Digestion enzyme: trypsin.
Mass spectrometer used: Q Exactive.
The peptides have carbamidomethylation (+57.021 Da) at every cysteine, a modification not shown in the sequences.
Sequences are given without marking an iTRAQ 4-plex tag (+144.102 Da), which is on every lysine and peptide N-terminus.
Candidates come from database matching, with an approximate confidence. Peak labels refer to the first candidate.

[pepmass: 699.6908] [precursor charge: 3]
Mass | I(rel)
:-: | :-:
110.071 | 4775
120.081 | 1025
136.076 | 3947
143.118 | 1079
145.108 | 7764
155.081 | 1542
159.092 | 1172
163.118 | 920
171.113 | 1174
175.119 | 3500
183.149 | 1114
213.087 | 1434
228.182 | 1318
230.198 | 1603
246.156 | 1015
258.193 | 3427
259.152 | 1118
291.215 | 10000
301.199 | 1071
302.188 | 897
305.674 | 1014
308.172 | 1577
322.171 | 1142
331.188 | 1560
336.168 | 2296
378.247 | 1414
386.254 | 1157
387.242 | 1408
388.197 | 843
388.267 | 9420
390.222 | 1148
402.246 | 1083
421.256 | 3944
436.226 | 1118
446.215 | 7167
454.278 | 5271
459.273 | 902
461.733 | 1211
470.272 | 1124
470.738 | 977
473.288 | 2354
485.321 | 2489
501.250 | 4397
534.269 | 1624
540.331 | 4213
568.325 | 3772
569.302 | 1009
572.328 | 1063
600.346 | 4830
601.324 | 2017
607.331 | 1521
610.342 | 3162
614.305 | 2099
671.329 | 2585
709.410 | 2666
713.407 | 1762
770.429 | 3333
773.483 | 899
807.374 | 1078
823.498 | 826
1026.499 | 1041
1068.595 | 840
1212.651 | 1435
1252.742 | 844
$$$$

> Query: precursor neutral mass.
2096.051 Da, which is the difference m/z − 1.00728 multiplied by 3.

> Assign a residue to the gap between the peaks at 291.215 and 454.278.
The two peaks differ by 163.063; this matches tyrosine (Y), residue mass 163.063.

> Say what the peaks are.
mz,ion
291.215,y1 +K
454.278,y2 +Y
569.302,y3 +D
1026.499,y7
534.269,b3 +M(ox)LE
671.329,b4 +H
336.168,b4++
436.226,b6++ +LS
470.272,b3-CH4SO
607.331,b4-CH4SO
470.738,b7-H2O++
110.071,imm(H)
136.076,imm(Y)
145.108,intact tag

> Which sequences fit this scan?
#1 M(ox)LEHLSSLPTQMDYK: 99%

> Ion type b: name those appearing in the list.
b3, b4 and b6.

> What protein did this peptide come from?
Signal peptidase complex subunit 1 (Spcs1, Q9D958), residues 60 to 74.